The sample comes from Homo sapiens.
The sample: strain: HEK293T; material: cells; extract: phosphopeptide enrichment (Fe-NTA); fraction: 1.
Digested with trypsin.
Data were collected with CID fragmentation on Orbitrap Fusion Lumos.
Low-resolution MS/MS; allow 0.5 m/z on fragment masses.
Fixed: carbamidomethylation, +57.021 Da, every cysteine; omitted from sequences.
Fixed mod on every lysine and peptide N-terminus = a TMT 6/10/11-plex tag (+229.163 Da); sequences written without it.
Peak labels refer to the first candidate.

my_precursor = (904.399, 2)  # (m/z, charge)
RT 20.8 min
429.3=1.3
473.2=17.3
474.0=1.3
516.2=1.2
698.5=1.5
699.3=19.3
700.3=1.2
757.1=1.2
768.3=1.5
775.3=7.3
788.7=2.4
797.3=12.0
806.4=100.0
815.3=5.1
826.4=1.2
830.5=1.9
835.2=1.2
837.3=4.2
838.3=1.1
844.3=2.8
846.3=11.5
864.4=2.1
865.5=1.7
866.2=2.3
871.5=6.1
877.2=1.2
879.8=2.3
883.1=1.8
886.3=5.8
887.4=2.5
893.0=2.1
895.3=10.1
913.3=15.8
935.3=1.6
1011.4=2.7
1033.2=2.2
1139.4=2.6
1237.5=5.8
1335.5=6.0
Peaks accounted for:
mz,ion
699.3,y4
473.2,y2
895.3,prec-H2O²⁺
775.3,b6
1335.5,b10
1237.5,b10-H3PO4
844.3,b7-H3PO4
1011.4,b8-H3PO4
866.2,y5
1033.2,y6
935.3,y6-H3PO4
768.3,y5-H3PO4
474.0,y2 isotope
700.3,y4 isotope
Top candidate: AQSGSDS[Phospho]S[Phospho]PEPK [fairly confident, 90%] / AQSGS[Phospho]DSS[Phospho]PEPK [doubtful, 5%]
PTMs: phosphorylation on S7 and phosphorylation on S8 | Elemental formula: C63[13C]8H118N16[15N]2O32P2 | Intensity explained: 30% | Protein match: Serine/arginine repetitive matrix protein 2 (SRRM2, Q9UQ35) | Order not shown by the fragments: A1-D6, P9-E10, P11-K12